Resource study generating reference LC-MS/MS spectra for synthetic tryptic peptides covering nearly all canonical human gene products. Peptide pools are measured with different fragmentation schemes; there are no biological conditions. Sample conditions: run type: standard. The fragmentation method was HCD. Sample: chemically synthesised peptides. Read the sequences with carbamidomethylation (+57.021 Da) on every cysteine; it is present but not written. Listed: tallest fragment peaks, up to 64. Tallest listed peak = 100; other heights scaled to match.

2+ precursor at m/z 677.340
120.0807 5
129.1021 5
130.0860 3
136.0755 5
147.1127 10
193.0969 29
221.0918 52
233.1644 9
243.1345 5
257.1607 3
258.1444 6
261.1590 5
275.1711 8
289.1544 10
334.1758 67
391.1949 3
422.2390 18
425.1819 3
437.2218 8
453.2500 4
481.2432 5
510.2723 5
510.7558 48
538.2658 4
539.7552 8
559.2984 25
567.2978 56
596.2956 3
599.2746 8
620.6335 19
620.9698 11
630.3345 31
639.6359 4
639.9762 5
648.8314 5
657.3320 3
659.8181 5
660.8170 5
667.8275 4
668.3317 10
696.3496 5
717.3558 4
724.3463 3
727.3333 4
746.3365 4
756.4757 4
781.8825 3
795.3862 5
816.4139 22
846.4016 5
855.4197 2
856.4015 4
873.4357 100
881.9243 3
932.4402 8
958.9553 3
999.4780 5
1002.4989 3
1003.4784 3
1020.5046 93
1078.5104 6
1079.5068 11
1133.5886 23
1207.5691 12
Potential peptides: {"GYLFGWAHFQK": "99%"}
Chemical formula: C68H88N16O14 | Monoisotopic mass: 1352.6666 Da | Neutral mass: 1352.665 Da
Identified fragments: 147.11 is y1+; 275.17 is y2+; 422.24 is y3+; 559.30 is y4+; 630.33 is y5+; 816.41 is y6+; 873.44 is y7+; 437.22 is y7++; 1020.50 is y8+; 510.76 is y8++; 1133.59 is y9+; 567.30 is y9++; 648.83 is y10++; 221.09 is b2+; 334.18 is b3+; 481.24 is b4+; 538.27 is b5+; 724.35 is b6+; 795.39 is b7+; 932.44 is b8+; 1079.51 is b9+; 1207.57 is b10+; 129.10 is y1-H2O+; 130.09 is y1-NH3+; 257.16 is y2-H2O+; 258.14 is y2-NH3+; 856.40 is y7-NH3+; 1003.48 is y8-NH3+; 193.10 is a2+; 453.25 is a4+; 510.27 is a5+; 696.35 is a6+; 668.33 is p-H2O++; 233.16 is internal LF-CO; 261.16 is internal LF; 120.08 is Imm-F; 136.08 is Imm-Y